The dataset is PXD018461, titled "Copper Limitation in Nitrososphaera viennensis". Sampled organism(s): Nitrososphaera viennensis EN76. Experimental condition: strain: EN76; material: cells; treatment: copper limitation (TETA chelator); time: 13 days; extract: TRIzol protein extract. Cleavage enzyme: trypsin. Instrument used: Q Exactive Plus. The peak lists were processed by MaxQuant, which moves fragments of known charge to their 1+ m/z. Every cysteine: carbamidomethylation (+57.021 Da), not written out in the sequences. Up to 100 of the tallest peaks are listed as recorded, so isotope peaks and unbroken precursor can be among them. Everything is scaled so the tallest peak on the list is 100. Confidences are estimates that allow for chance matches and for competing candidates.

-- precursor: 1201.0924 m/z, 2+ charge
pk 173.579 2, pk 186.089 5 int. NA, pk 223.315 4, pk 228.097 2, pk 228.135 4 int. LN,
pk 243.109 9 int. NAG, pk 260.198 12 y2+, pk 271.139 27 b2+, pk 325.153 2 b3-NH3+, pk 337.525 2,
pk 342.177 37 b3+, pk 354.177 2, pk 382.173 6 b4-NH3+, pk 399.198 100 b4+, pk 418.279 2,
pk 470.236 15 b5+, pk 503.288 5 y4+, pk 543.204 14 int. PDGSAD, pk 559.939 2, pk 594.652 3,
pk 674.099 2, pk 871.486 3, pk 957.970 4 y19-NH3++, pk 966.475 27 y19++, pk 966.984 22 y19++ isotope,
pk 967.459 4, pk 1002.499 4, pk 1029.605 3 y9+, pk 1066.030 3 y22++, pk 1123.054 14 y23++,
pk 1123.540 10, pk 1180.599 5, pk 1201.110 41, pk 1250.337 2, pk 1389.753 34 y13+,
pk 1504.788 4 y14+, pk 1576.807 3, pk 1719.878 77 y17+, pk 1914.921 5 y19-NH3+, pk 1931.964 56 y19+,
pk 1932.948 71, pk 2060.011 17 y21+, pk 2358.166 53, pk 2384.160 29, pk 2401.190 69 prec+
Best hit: [Carbamyl]-LNAGAPDGSADSMAALRSGLNELK
How sure: uncertain
Next best: none
Measured neutral mass: 2400.170 Da